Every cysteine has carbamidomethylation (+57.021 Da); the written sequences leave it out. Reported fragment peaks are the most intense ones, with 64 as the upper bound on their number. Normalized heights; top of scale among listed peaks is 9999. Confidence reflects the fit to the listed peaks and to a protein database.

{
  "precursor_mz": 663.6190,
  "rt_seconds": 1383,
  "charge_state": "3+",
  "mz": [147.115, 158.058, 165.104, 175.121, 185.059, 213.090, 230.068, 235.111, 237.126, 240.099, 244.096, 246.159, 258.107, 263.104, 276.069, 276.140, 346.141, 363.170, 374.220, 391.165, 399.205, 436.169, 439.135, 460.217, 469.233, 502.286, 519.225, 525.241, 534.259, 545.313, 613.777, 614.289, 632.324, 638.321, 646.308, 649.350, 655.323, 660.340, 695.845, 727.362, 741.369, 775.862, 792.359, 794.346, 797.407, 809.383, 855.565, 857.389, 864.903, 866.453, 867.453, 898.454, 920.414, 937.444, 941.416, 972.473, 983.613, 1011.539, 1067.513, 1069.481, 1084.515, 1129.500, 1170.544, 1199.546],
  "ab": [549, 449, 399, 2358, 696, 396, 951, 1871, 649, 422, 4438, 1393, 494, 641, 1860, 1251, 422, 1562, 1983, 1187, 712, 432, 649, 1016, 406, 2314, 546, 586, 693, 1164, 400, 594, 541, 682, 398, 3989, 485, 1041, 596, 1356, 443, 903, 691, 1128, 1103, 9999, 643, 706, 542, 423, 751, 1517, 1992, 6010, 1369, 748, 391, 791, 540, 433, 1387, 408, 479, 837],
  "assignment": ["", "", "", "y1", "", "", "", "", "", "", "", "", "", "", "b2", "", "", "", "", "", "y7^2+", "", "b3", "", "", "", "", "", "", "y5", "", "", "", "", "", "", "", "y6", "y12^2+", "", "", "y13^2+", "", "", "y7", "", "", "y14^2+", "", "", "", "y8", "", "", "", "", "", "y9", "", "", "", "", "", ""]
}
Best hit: CDYCDTYLTHDSPSVR
ID confidence: 99%
PTMs: only the fixed ones
Calculated mass: 1987.8040 Da
Precursor error: +15.6 ppm
Matched intensity: 17%
Backbone bonds with an ion: 9 of 15
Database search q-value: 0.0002
From protein: U1 small nuclear ribonucleoprotein C (SNRPC, P09234)
Residues: 6-21
Species: Homo sapiens

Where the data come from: Biological source: Homo sapiens. The sample: strain: HK-2; material: cells; treatment: sodium oxalate. Proteolytic enzyme: trypsin. Fragmentation was carried out by HCD, with Q Exactive as the instrument.